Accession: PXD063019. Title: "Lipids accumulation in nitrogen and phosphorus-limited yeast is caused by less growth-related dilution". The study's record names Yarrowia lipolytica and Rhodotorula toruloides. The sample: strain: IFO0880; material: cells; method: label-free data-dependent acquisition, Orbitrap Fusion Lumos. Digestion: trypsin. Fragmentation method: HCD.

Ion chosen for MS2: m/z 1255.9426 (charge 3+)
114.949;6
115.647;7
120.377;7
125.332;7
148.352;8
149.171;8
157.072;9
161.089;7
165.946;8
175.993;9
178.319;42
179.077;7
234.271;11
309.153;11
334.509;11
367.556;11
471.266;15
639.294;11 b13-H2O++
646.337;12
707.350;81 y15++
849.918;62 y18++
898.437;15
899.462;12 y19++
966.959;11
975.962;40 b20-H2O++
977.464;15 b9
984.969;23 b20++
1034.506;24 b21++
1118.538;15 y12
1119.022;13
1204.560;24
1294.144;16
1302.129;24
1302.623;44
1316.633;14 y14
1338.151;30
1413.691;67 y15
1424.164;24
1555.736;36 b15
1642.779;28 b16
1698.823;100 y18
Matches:
1) SRPESVYSASGSSFISPASAVPSTPPTSVGGGDGLAETR | tentative